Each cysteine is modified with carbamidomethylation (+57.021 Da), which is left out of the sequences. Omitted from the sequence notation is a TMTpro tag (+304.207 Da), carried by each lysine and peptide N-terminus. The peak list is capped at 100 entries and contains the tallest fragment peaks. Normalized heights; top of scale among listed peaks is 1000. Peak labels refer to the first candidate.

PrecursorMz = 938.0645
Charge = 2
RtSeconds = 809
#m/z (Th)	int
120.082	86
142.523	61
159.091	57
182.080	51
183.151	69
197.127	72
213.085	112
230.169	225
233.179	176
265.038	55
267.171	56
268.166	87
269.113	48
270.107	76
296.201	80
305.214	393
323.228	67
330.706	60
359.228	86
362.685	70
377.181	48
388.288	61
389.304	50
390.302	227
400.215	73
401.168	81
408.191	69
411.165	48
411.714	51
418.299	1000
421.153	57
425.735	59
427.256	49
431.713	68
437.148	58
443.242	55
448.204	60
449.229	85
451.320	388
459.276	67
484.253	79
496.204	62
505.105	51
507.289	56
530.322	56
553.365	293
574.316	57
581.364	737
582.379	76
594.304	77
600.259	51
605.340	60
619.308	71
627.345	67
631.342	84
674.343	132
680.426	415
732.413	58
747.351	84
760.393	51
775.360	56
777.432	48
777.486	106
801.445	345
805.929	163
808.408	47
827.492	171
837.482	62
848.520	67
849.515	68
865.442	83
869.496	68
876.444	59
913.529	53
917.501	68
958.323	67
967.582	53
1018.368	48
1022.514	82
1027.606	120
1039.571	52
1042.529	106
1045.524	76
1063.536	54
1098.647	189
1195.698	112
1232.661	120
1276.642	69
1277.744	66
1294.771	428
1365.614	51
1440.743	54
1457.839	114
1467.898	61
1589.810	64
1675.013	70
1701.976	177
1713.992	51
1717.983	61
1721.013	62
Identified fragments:
F immonium	120.08
int PV	197.13
int PVA	268.17
intact tag	305.21
int FTQ	377.18
a1	390.30
b1	418.30
y1	451.32
a2	553.37
b2	581.36
y3	680.43
b4	777.49
y4	827.49
b5	848.52
y6	1027.61
y7	1098.65
b8	1195.70
y9-NH3	1277.74
y9	1294.77
y10	1457.84
Match: LYPVASLFTQK
Confidence: 0.99
PTMs: only the fixed ones; Formula: C77[13C]14H145N15[15N]4O22; Calculated monoisotopic mass: 1874.1163 Da; Mass error: -1.0 ppm; Share of listed intensity explained: 46%; Cleavages seen: 7 of 10; Protein's organism: Homo sapiens; Neutral mass: 1874.114 Da; Stretches of unproven order: P3-V4, S6-L7, T9-Q10

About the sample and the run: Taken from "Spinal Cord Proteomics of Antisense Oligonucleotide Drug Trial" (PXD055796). The sample is from Homo sapiens. Sample details: run type: fraction series; material: spinal cord tissue; extract: high-pH reversed-phase peptide fraction; fraction: 55. Protease: trypsin. Fragmentation: HCD; instrument: Orbitrap Astral.